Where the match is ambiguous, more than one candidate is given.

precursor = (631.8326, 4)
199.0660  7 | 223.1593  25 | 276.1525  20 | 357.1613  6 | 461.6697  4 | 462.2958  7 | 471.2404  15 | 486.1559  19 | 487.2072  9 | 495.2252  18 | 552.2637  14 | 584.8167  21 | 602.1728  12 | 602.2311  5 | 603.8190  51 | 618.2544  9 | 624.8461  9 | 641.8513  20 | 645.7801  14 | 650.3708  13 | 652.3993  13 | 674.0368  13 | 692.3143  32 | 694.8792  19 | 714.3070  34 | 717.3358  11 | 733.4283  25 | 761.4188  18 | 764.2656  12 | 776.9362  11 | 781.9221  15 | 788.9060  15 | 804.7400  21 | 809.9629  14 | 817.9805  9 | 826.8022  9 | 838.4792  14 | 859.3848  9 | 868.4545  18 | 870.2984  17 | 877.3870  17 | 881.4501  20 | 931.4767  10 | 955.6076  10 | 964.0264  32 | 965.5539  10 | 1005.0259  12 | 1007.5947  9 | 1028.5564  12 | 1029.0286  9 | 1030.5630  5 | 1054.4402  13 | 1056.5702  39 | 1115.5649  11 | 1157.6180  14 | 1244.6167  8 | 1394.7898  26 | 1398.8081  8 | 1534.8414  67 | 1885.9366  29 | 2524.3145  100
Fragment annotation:
276.1525,y2
357.1613,int. PC(cam)V
584.8167,y9^2
714.3070,b6
733.4283,y12^2
877.3870,b7
881.4501,y7-NH3
1056.5702,b18^2
1394.7898,y11
1534.8414,y13
1885.9366,b16
2524.3145,precursor
Rank 1: LPC(cam)VEDYLS(-h2o)AILNRVC(cam)LLHEK, probability 0.10; alternatively LPC(cam)VE(-h2o)DYLSAILNRVC(cam)LLHEK, probability 0.10; alternatively LPC(cam)VED(-h2o)YLSAILNRVC(cam)LLHEK, probability 0.10; alternatively something else, probability 0.70
Neutral mass: 2523.301 Da

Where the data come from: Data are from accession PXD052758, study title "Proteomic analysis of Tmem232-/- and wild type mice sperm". Organism of origin: Mus musculus. The sample: material: sperm from caudal epididymis; time: 8 weeks old; multiplexed genotypes: Tmem232 knockout and wild type. The proteins had been digested by trypsin. Data were collected on timsTOF Pro. Fragments with a clear isotope pattern were recalculated as singly charged ions.